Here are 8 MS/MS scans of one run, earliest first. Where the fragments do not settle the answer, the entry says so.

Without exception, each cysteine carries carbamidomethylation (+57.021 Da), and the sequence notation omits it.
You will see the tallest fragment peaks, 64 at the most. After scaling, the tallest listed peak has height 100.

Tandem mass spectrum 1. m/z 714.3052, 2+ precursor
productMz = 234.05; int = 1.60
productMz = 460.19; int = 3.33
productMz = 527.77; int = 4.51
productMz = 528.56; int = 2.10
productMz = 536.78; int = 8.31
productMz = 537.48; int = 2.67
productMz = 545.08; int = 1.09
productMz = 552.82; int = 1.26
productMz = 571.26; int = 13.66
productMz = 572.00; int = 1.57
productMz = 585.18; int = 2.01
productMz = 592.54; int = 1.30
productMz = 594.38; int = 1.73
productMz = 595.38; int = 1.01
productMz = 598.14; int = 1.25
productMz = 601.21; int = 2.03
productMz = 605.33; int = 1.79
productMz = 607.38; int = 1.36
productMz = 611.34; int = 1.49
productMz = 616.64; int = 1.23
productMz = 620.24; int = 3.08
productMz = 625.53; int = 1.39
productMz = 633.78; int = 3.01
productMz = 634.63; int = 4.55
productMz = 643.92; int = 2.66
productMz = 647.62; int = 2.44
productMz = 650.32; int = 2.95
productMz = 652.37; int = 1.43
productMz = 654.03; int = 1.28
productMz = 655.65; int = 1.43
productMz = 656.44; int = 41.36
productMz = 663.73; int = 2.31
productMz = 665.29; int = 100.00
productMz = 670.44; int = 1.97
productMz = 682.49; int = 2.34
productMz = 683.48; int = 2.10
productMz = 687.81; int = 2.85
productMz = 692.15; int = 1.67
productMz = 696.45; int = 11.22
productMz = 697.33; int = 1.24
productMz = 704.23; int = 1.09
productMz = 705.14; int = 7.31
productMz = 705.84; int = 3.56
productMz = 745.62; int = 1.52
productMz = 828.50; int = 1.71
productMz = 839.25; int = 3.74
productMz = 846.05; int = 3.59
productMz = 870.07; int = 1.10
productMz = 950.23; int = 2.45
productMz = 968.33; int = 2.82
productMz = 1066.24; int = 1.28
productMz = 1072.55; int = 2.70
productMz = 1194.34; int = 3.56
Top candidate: TSS[+79.9663]PETREPESK 98%
Annotation:
234.05 → y2+
460.19 → y4+
1072.55 → y9+
536.78 → y9++
620.24 → y10++
663.73 → y11++
839.25 → b7+
968.33 → b8+
1194.34 → b10+
527.77 → y9-H2O++
585.18 → b6-H3PO4+
950.23 → b8-H2O+
571.26 → y5-H2O+ or y10-H3PO4++
665.29 → precursor-H3PO4++

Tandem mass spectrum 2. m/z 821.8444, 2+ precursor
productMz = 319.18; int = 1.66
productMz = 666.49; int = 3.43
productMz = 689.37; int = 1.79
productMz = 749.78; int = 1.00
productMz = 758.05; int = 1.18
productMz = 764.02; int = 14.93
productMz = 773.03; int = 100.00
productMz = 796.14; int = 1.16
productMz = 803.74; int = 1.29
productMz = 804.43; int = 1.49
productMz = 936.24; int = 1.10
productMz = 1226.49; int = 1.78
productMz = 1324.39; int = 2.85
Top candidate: SGS[+79.9663]REQAGTPASDGSR 70%; alternatively S[+79.9663]GSREQAGTPASDGSR 15%; alternatively SGSREQAGT[+79.9663]PASDGSR 5%
The fragments leave the site open.
Annotation for the leading candidate:
319.18 → y3+
689.37 → y7+
666.49 → y13++
1324.39 → b13+
936.24 → b9-H2O+
1226.49 → b13-H3PO4+
773.03 → precursor-H3PO4++

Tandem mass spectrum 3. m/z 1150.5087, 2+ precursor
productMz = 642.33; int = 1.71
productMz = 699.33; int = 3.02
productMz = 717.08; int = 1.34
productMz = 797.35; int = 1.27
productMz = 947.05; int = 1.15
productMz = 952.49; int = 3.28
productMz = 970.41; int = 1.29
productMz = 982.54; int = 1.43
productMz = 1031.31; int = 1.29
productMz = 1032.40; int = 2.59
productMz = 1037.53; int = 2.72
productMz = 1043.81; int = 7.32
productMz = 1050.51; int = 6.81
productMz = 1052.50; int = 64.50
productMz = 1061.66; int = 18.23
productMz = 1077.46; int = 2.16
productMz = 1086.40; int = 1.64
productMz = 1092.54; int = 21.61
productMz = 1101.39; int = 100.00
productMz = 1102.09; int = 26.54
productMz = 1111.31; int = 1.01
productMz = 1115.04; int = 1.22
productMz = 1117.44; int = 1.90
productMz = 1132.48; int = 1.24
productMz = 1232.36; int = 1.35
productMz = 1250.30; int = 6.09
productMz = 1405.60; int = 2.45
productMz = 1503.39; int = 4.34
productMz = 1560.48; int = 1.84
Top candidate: S[+79.9663]AASREDLAGPDIGAS[+79.9663]PQGGRK 80%; alternatively SAAS[+79.9663]REDLAGPDIGAS[+79.9663]PQGGRK 10%
The fragments leave the site open.
Annotation for the leading candidate:
642.33 → y6+
1050.51 → y10+
1250.30 → b12+
1077.46 → b21++
952.49 → y10-H3PO4+
1032.40 → y10-H2O+
1405.60 → y15-H3PO4+
699.33 → b7-H3PO4+
1037.53 → b11-H3PO4+
1117.44 → b11-H2O+
1101.39 → precursor-H3PO4++

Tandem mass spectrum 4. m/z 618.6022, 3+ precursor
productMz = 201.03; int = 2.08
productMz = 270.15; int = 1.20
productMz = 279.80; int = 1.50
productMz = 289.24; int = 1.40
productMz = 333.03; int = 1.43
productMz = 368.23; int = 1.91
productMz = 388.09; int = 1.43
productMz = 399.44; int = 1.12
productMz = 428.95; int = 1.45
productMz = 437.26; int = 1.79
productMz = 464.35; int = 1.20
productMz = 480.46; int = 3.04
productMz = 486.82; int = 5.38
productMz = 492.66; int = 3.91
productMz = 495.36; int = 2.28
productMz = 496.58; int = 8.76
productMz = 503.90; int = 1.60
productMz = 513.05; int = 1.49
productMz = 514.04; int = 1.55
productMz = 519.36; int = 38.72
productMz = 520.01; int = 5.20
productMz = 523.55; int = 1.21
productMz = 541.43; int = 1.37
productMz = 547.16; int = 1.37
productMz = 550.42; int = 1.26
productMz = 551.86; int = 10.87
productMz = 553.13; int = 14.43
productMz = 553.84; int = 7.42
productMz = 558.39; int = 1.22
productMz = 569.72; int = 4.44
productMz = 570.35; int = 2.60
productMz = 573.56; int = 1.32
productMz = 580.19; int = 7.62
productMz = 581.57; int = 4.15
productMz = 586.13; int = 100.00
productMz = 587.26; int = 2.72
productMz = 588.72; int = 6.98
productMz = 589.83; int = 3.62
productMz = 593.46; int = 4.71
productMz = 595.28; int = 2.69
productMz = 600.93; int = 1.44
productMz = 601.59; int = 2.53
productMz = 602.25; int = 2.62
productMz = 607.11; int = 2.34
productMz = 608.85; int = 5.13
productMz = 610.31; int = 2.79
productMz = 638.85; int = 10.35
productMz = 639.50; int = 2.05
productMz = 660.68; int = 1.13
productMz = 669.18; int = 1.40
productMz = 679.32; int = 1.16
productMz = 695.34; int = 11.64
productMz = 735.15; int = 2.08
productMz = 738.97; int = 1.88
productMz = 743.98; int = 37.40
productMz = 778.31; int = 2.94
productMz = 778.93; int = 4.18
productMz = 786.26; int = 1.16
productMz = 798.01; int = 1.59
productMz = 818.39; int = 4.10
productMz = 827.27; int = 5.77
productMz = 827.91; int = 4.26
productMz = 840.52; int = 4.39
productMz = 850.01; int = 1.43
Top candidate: SLS[+79.9663]PLGGRDES[+79.9663]PVSHR 98%
Annotation:
595.28 → y5+
610.31 → y10++
638.85 → y11++
695.34 → y12++
743.98 → y13++
496.58 → y13+++
827.27 → y14++
551.86 → y14+++
201.03 → b2+
840.52 → b15++
778.31 → y14-H3PO4++
519.36 → y14-H3PO4+++
586.13 → precursor-H3PO4+++

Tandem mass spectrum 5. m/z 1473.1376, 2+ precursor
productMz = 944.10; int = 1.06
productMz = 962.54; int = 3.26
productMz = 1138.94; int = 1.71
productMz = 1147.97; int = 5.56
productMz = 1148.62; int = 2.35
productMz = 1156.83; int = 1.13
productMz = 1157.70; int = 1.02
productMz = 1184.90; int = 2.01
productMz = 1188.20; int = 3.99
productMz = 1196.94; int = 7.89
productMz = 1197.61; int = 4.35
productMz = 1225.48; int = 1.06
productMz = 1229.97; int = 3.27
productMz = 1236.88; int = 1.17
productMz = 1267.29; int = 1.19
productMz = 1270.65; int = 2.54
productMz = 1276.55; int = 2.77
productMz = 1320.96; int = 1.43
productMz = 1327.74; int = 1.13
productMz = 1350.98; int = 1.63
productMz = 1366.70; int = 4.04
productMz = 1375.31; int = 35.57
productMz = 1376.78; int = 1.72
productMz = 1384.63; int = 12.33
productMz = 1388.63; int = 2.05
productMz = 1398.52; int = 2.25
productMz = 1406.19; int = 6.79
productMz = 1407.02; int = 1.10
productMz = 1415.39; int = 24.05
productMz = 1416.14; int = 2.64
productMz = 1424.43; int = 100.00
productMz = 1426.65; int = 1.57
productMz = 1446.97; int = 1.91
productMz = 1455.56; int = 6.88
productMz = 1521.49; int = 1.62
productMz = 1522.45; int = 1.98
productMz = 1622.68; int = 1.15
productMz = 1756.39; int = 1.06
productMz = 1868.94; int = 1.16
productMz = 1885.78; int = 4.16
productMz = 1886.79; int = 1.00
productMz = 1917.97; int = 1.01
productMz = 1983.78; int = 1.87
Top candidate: VKSGT[+79.9663]PPRPGS[+79.9663]VTNMQADECTATPQR 70%; alternatively VKS[+79.9663]GTPPRPGS[+79.9663]VTNMQADECTATPQR 10%
The fragments leave the site open.
Annotation for the leading candidate:
962.54 → y8+
1276.55 → y11+
1196.94 → y21++
1147.97 → y21-H3PO4++
1225.48 → b12-H3PO4+
1885.78 → b18-H3PO4+
1424.43 → precursor-H3PO4++
1886.79 → b18-H3PO4+ isotope

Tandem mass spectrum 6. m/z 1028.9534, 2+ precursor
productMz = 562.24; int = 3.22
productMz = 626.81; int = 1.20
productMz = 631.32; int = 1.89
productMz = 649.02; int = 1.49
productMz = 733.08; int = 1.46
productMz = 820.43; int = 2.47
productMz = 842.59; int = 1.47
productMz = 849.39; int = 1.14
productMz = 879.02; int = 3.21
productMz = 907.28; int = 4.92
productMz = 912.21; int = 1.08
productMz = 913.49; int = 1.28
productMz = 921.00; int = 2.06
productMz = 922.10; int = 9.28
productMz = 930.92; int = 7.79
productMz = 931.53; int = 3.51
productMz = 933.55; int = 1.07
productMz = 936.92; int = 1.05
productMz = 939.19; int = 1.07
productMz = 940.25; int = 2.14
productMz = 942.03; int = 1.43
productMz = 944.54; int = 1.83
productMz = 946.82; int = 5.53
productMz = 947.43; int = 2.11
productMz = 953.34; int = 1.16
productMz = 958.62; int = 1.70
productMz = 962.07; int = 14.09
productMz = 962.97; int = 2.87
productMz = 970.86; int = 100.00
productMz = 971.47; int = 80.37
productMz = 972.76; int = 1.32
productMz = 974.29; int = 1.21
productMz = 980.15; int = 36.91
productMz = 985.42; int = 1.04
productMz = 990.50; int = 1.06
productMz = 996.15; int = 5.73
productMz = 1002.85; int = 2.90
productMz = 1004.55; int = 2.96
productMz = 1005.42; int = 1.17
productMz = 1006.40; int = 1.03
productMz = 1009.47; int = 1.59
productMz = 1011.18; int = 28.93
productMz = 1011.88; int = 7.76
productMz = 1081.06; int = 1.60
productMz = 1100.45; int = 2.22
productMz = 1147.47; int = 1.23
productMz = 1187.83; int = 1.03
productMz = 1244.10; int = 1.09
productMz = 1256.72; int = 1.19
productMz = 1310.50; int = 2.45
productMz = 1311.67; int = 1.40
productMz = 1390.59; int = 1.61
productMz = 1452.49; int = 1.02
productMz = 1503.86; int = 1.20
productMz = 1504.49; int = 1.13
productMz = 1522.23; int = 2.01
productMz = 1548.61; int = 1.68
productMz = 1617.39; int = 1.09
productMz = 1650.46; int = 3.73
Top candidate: EGNHAAS[+79.9663]PLS[+79.9663]LSSEKIEK 75%; alternatively EGNHAAS[+79.9663]PLSLS[+79.9663]SEKIEK 15%; alternatively EGNHAAS[+79.9663]PLSLSS[+79.9663]EKIEK 10%
The fragments leave the site open.
Annotation for the leading candidate:
820.43 → y7+
1100.45 → y9+
1310.50 → y11+
879.02 → y15++
562.24 → b6-H2O+
940.25 → b9-NH3+
1650.46 → b15-H2O+
980.15 → precursor-H3PO4++
1311.67 → y11+ isotope

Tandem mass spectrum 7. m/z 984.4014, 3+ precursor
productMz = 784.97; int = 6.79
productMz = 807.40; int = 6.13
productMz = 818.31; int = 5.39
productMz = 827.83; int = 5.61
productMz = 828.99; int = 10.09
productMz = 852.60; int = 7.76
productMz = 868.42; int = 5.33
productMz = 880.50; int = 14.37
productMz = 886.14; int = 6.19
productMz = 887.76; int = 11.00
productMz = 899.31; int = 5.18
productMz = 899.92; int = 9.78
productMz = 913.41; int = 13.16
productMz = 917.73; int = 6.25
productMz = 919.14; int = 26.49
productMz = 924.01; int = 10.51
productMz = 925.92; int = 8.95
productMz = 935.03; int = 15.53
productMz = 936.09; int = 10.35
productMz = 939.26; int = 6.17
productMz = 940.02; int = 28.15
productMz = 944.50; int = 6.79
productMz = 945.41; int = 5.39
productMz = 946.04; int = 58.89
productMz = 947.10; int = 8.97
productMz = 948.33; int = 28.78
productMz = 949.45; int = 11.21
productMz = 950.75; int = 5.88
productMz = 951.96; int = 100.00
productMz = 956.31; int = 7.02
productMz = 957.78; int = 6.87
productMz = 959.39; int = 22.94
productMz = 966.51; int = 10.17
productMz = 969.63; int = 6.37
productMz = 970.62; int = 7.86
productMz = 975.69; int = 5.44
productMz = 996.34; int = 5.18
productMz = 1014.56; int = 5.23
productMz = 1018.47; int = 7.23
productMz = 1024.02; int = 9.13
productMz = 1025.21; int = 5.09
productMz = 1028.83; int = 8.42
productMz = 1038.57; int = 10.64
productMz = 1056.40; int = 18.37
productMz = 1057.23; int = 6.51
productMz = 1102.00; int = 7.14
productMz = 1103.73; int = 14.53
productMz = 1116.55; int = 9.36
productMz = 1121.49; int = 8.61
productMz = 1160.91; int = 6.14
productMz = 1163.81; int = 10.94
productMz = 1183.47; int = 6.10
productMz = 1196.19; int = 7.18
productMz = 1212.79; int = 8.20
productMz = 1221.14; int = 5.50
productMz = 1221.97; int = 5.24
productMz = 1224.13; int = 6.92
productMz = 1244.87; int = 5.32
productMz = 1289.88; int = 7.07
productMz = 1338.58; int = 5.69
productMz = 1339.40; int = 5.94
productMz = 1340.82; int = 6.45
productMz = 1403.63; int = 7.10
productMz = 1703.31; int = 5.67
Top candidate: ASTLHLSQSMPANCFNSS[+79.9663]MNS[+79.9663]IHEK 45%; alternatively ASTLHLSQSMPANCFNS[+79.9663]SMNS[+79.9663]IHEK 35%; alternatively ASTLHLSQSMPANCFNS[+79.9663]S[+79.9663]MNSIHEK 15%
The fragments leave the site open.
Annotation for the leading candidate:
899.92 → y14++
948.33 → y15++
1056.40 → b10+
880.50 → b16++
924.01 → b17++
1038.57 → b10-H2O+
1024.02 → b19-H3PO4++
1221.14 → b22-H3PO4++
951.96 → precursor-H3PO4+++
1057.23 → b10+ isotope

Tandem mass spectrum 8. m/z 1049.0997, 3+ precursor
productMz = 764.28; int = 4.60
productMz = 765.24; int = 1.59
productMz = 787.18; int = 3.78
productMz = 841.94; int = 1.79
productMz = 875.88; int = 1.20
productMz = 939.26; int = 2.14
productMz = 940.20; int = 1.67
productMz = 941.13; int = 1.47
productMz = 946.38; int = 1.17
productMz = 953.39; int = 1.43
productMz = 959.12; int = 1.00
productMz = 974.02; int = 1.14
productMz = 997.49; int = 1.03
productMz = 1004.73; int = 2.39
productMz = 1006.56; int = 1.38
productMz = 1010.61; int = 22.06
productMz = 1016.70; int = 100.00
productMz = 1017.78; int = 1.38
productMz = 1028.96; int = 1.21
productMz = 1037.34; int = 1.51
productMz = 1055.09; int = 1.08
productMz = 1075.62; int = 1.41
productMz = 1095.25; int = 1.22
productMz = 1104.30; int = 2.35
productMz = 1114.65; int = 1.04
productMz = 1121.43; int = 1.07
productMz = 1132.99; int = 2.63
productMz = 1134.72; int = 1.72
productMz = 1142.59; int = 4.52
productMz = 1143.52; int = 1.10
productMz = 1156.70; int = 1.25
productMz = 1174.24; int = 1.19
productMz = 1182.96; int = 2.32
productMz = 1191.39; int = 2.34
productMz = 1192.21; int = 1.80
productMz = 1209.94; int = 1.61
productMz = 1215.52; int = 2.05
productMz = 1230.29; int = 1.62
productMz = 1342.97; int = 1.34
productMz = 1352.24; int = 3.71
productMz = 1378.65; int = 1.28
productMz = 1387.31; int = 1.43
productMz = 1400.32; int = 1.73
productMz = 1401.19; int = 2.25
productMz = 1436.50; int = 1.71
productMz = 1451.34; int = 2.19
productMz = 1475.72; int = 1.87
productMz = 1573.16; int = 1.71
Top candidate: [+42.0106]-MDRFGDIS[+79.9663]EGEVDHSFFDSDFEDAKK 75%; alternatively [+42.0106]-MDRFGDISEGEVDHS[+79.9663]FFDSDFEDAKK 15%
The fragments leave the site open.
Annotation for the leading candidate:
939.26 → y8+
1191.39 → y20++
764.28 → b6+
1104.30 → b18++
1142.59 → y20-H3PO4++
1451.34 → b25-H3PO4++
1016.70 → precursor-H3PO4+++
765.24 → b6+ isotope

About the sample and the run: The material is from Mus musculus. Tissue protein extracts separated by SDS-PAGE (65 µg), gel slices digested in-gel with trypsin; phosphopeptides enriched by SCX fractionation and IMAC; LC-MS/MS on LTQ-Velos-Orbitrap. Conditions of this sample: run type: fraction series; material: testis; extract: phosphopeptides, SCX-IMAC enrichment; fraction: 9. Peptides were produced with trypsin as the protease. Which fragmentation method? CID. MS2 resolution: low (0.5 m/z tolerance).